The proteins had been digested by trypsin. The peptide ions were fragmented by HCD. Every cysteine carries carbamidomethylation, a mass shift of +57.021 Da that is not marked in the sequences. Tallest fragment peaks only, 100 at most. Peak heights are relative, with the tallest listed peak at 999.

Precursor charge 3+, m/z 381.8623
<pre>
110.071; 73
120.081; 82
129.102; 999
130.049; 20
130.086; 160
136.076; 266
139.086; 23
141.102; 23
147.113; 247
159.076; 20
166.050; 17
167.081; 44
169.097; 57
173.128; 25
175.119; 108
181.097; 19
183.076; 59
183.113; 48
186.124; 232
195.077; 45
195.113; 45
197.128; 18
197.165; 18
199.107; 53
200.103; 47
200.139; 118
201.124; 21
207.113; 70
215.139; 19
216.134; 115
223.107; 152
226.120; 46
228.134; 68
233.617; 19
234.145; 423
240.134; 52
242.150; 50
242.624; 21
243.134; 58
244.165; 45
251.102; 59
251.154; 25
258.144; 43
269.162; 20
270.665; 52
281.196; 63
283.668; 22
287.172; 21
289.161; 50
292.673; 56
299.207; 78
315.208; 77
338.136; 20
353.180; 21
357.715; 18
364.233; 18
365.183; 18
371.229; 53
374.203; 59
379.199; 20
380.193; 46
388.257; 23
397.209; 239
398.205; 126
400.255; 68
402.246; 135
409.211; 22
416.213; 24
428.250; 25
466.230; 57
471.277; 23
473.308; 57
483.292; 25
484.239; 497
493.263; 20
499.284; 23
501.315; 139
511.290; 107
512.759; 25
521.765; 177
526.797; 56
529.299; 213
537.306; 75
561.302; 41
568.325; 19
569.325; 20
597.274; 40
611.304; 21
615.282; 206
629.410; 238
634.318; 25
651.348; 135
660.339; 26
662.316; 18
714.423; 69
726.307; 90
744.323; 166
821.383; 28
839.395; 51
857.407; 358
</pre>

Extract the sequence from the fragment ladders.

Neutral mass 1142.565 Da (precursor m/z 381.8623, 3+).

We read the y series from the C-terminus, starting from water plus a proton (19.018):
y1 147.113: +128.095 = K
y2 234.145: +87.032 = S
y3 397.209: +163.064 = Y
y4 484.239: +87.030 = S
y5 615.282: +131.043 = M
y6 744.323: +129.041 = E
y7 857.407: +113.084 = L/I
Subtract the last y ion from the whole peptide (MH+): 286.17 = a gap (residues unknown)

b-ion series, N-terminus onward, starting at 1.007 (a proton):
b2 159.076: +158.069 = maybe A + S, or G + T; order not shown
b3 287.172: +128.096 = K
b4 400.255: +113.083 = L/I
b5 529.299: +129.044 = E
b6 660.339: +131.040 = M

These steps get as far as [158.069 Da]KLEMSYSK, leaving the gaps open. Leu and Ile weigh the same, so both are written L.

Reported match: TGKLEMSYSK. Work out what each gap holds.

158.069 Da is TG, whose residues add up to 158.069.
Total: 1142.564 Da calculated, 1142.565 Da from the precursor.

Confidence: high
Matched peaks: [(129.102, "y1-H2O"), (130.086, "y1-NH3"), (136.076, "imm(Y)"), (147.113, "y1"), (159.076, "b2"), (186.124, "internal GK"), (199.107, "y3 2+"), (215.139, "internal LE-CO"), (216.134, "y2-H2O"), (223.107, "internal SY-CO"), (233.617, "y4-H2O 2+"), (234.145, "y2"), (242.624, "y4 2+"), (243.134, "internal LE"), (251.102, "internal SY"), (269.162, "b3-H2O"), (287.172, "b3"), (299.207, "internal GKL"), (338.136, "internal SYS"), (365.183, "b7-H2O 2+"), (371.229, "internal KLE"), (379.199, "y3-H2O"), (397.209, "y3"), (400.255, "b4"), (428.250, "internal GKLE"), (466.230, "y4-H2O"), (484.239, "y4"), (511.290, "b5-H2O"), (512.759, "y9-H2O 2+"), (521.765, "y9 2+"), (529.299, "b5"), (597.274, "y5-H2O"), (615.282, "y5"), (660.339, "b6"), (726.307, "y6-H2O"), (744.323, "y6"), (839.395, "y7-H2O"), (857.407, "y7")]